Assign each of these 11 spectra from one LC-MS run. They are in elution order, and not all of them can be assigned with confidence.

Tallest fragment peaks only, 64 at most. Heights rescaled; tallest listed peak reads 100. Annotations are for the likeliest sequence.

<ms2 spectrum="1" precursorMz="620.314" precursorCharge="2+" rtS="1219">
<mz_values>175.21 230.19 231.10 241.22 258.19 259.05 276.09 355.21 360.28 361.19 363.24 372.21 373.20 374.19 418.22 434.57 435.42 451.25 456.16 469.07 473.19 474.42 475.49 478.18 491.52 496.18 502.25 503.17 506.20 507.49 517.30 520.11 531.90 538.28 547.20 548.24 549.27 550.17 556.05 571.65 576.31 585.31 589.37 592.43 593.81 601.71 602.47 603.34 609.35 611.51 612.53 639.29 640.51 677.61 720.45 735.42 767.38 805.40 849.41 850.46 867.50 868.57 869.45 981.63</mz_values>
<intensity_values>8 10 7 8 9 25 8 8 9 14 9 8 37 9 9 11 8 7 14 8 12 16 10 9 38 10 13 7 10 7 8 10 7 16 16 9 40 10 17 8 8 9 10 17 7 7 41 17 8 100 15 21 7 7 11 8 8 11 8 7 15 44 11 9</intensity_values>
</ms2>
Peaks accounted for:
y1+	175.21
y2+	276.09
y3+	373.20
y4+	502.25
b5+	496.18
b6+	609.35
b8+	867.50
y2-H2O+	258.19
y2-NH3+	259.05
y3-H2O+	355.21
b5-H2O+	478.18
b7-H2O+	720.45
b8-H2O+	849.41
p-H2O++	611.51
y3+ iso1	374.19
Likeliest peptide: (-17.03)-QALAELEEPTR
ID confidence: moderate, 80%
Other candidates: -
Neutral mass: 1238.613 Da

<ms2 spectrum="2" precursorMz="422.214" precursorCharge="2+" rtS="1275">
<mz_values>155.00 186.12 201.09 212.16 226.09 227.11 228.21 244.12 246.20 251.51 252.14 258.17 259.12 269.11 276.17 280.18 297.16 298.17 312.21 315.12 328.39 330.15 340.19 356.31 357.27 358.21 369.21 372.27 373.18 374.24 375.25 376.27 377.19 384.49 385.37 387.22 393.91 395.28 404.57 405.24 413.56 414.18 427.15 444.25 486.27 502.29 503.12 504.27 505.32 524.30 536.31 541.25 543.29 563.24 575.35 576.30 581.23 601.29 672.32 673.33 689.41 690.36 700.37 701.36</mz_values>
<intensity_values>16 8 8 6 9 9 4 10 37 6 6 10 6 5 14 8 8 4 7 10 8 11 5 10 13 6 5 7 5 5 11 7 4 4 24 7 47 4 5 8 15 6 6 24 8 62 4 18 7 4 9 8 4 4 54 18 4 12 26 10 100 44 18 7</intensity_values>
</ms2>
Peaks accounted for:
y2+	246.20
y3+	375.25
y4+	504.27
y5+	575.35
y6+	689.41
y7++	393.91
b2+	155.00
b3+	269.11
b4+	340.19
y3-H2O+	357.27
y4-H2O+	486.27
y6-NH3+	672.32
b3-NH3+	252.14
b6-NH3+	581.23
a4+	312.21
y4+ iso1	505.32
y5+ iso1	576.30
y6-NH3+ iso1	673.33
y6+ iso1	690.36
Likeliest peptide: GPNAEEVK
ID confidence: strong, 95%
Other candidates: -
Modifications: none
Cleavages seen: 6 of 7
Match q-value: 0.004
Neutral mass: 842.413 Da

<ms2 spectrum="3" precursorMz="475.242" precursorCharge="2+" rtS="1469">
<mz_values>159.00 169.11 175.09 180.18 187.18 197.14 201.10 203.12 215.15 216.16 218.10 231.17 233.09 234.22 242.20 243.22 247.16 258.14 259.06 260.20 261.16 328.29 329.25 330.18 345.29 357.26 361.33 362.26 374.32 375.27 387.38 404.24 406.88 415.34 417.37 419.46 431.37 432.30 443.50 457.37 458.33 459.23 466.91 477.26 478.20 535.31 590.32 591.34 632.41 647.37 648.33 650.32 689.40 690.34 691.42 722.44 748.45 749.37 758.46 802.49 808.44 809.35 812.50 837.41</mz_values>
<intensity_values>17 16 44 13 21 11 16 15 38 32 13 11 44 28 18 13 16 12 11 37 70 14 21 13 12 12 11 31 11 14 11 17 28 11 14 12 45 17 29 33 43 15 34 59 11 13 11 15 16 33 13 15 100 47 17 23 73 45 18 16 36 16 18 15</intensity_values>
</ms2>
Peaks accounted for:
y1+	175.09
y6+	632.41
y7+	689.40
y7++	345.29
y8+	802.49
b2+	261.16
y2-H2O+	258.14
a2+	233.09
b4-H2O+ or y3-H2O+	357.26
y3+ or b4+	375.27
y7+ iso1	690.34
Likeliest peptide: M(+15.99)LGGAEVTR
ID confidence: moderate, 65%
Other candidates: -
Neutral mass: 948.469 Da

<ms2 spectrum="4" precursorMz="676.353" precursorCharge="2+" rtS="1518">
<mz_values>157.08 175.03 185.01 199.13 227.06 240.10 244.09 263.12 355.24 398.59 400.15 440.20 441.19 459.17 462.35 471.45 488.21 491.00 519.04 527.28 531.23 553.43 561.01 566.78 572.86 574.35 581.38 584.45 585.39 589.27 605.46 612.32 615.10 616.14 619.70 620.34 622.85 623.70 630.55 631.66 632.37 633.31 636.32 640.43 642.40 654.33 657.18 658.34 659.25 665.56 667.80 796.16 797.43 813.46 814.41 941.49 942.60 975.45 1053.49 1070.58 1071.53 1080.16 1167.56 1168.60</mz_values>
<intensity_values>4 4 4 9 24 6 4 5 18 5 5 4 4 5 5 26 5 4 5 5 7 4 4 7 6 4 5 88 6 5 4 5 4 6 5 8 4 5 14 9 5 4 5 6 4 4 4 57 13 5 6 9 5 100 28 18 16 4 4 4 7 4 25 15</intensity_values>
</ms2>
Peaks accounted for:
y1+	175.03
y4+	553.43
y6+	813.46
y7+	941.49
y7++	471.45
y8+	1070.58
y9+	1167.56
y9++	584.45
b2+	185.01
b6+	636.32
y8-NH3+	1053.49
y6+ iso1	814.41
y9+ iso1	1168.60
Likeliest peptide: LAPEKPYSQYR
ID confidence: very strong, 98%
Other candidates: -
Modifications: none
Cleavages seen: 7 of 10
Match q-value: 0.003
Neutral mass: 1350.691 Da

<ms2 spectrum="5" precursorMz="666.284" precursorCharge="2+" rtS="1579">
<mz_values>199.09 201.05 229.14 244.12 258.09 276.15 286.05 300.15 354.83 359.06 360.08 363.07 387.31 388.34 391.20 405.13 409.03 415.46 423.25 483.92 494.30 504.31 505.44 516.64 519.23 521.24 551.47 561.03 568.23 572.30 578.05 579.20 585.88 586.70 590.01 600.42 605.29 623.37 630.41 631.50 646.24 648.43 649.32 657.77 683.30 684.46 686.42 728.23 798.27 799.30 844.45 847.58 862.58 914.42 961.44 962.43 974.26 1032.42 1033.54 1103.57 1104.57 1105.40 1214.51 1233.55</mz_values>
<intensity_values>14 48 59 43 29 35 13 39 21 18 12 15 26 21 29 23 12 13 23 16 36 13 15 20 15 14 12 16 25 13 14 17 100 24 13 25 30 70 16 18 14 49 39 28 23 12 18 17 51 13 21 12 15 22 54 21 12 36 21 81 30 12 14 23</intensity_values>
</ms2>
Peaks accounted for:
y2+	276.15
y3+	405.13
y4+	568.23
y5+	683.30
y6+	798.27
y7+	961.44
y8+	1032.42
y9+	1103.57
b2+	229.14
b3+	300.15
y10-H2O+	1214.51
a2+	201.05
y5+ iso1	684.46
y6+ iso1	799.30
y7+ iso1	962.43
y8+ iso1	1033.54
y9+ iso1	1104.57
Likeliest peptide: VEAAYDDYEEK
ID confidence: very strong, 98%
Other candidates: -
Modifications: none
Cleavages seen: 8 of 10
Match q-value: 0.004
Neutral mass: 1330.553 Da

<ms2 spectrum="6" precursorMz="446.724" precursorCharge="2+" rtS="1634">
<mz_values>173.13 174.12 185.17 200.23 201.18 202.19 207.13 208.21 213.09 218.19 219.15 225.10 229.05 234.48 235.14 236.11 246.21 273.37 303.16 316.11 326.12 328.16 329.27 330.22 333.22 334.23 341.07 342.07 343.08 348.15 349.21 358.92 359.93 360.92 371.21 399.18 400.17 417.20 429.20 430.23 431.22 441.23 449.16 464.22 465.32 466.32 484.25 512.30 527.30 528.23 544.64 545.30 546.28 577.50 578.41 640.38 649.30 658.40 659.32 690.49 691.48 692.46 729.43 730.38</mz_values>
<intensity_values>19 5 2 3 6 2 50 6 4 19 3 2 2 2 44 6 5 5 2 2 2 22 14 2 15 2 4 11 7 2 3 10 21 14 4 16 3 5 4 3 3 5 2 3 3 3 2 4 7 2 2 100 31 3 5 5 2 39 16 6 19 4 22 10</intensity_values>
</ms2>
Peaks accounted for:
y2+	218.19
y3+	333.22
y5+	545.30
y6+	658.40
y7+	729.43
b2+	235.14
b3+	348.15
y2-H2O+	200.23
y2-NH3+	201.18
y4-NH3+	431.22
y5-H2O+	527.30
y6-H2O+	640.38
a2+	207.13
y5+ iso1	546.28
y6+ iso1	659.32
y7+ iso1	730.38
Likeliest peptide: YALPDDAK
ID confidence: strong, 95%
Other candidates: -
Modifications: none
Cleavages seen: 5 of 7
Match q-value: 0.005
Neutral mass: 891.433 Da

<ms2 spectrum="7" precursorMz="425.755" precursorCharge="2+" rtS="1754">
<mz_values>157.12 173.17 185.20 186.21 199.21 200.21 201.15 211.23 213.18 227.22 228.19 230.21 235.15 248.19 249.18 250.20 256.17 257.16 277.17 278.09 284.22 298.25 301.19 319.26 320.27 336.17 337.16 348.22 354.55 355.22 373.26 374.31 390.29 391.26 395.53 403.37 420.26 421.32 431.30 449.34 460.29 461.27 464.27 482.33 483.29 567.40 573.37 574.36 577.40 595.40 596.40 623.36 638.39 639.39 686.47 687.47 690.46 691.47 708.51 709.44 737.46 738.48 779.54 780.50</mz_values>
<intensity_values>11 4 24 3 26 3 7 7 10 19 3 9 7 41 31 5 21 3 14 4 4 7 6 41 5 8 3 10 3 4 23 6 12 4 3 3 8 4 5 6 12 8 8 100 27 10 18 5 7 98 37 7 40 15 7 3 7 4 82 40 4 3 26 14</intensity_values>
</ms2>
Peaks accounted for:
y2+	248.19
y3+	319.26
y4+	482.33
y5+	595.40
y5++	298.25
y6+	708.51
y7+	779.54
y7++	390.29
b3+	256.17
y2-H2O+	230.21
y3-H2O+	301.19
y4-H2O+	464.27
y5-H2O+	577.40
y6-H2O+	690.46
b7-H2O+	686.47
y4+ iso1	483.29
y5+ iso1	596.40
b7-H2O+ iso1	687.47
y6+ iso1	709.44
y7+ iso1	780.50
Likeliest peptide: AALLYATK
ID confidence: very strong, 98%
Other candidates: -
Modifications: none
Cleavages seen: 6 of 7
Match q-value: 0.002
Neutral mass: 849.495 Da

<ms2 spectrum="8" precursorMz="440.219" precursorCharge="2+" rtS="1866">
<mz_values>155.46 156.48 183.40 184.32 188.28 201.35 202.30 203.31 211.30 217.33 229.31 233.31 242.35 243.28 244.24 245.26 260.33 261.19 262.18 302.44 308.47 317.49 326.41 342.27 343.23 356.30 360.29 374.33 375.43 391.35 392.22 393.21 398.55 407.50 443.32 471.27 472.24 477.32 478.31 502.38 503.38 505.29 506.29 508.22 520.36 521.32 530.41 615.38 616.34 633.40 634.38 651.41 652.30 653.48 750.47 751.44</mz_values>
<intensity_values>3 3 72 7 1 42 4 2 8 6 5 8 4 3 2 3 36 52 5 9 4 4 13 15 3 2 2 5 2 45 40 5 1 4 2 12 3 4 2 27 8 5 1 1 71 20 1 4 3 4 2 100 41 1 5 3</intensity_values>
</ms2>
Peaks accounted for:
y2+	260.33
y3+	391.35
y4+	520.36
y5+	651.41
y5++	326.41
y6+	750.47
b2+	229.31
b3+	360.29
y2-H2O+	242.35
y3-NH3+	374.33
y4-H2O+	502.38
y5-H2O+	633.40
b2-H2O+	211.30
b3-H2O+	342.27
b4-H2O+	471.27
a2+	201.35
b4-H2O+ iso1	472.24
y4+ iso1	521.32
y5+ iso1	652.30
y6+ iso1	751.44
Likeliest peptide: EVMEMLK
ID confidence: strong, 85%
Other candidates: -
Modifications: none
Cleavages seen: 5 of 6
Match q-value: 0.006
Neutral mass: 878.423 Da

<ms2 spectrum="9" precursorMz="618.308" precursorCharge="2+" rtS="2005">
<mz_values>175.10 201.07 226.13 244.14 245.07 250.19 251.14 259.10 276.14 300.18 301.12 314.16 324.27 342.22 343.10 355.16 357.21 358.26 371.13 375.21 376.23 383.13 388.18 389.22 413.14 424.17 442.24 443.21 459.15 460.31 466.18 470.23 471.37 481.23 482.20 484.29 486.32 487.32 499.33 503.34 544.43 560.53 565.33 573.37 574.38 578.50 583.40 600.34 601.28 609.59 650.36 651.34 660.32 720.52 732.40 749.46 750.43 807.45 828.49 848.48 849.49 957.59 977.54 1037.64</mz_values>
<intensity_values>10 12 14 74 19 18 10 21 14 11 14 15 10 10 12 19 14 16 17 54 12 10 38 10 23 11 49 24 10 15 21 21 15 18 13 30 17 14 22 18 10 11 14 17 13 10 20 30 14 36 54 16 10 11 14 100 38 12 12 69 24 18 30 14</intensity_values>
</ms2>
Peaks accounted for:
y2+	244.14
y3+	375.21
y4+	503.34
y5+	650.36
y6+	749.46
y7+	848.48
y8+	977.54
b3+	259.10
b4+	388.18
y3-H2O+	357.21
y4-NH3+	486.32
y6-NH3+	732.40
b4-NH3+	371.13
b5-NH3+	470.23
p-H2O++	609.59
y3+ iso1	376.23
b4+ iso1	389.22
y5+ iso1	651.34
y6+ iso1	750.43
y7+ iso1	849.49
Likeliest peptide: SGNEVVFQMPK
ID confidence: very strong, 99%
Other candidates: -
Modifications: none
Cleavages seen: 7 of 10
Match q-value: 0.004
Neutral mass: 1234.601 Da

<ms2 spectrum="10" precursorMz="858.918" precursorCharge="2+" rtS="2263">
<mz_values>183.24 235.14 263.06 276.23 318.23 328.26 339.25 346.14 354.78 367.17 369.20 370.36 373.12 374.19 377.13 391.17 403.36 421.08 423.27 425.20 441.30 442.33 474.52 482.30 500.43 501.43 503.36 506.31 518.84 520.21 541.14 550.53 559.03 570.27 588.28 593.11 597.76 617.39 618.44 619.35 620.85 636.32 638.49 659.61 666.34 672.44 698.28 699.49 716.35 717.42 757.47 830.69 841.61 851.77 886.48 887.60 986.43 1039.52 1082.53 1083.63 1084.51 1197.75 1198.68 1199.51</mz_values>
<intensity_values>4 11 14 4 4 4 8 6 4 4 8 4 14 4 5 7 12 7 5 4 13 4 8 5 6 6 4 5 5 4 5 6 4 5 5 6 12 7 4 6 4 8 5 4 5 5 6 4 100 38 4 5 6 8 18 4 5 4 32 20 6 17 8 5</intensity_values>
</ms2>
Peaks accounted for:
y2+	276.23
y3+	391.17
y4+	506.31
y5+	619.35
y6+	716.35
y8+	886.48
y10+	1082.53
y11+	1197.75
b2+	263.06
b4+	421.08
b5+	520.21
y3-H2O+	373.12
y6-H2O+	698.28
b3-H2O+	346.14
a2+	235.14
y6+ iso1	717.42
y8+ iso1	887.60
y10+ iso1	1083.63
y11+ iso1	1198.68
Likeliest peptide: DFTGVDPVGIPLDDEK
ID confidence: very strong, 99%
Other candidates: -
Modifications: none
Cleavages seen: 10 of 15
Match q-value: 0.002
Neutral mass: 1715.821 Da

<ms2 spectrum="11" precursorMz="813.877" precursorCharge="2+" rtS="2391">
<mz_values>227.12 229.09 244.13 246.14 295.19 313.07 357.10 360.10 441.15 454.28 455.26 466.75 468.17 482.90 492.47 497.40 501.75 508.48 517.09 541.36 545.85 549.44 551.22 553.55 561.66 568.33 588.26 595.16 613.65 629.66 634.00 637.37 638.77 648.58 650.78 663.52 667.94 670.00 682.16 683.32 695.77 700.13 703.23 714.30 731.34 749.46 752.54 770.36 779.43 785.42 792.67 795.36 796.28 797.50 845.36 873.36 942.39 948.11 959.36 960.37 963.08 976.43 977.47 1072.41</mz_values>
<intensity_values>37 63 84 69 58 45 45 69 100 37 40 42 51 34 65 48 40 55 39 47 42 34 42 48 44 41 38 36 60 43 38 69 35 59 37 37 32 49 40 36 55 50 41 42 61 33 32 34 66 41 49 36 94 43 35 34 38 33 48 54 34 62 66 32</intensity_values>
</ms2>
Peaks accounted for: no ion series assigned
Likeliest peptide: no reliable match
Neutral mass: 1625.739 Da

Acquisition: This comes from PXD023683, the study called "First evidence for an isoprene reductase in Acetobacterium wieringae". Recorded for this sample: organism: enrichment culture (Acetobacterium wieringae and Comamonas sp.); material: cells; medium: H2/bicarbonate minimal medium; treatment: isoprene; time: 10 days. Cleaved with trypsin. These are HCD spectra acquired on Orbitrap Fusion Lumos. MS2 resolution: low (0.5 m/z tolerance).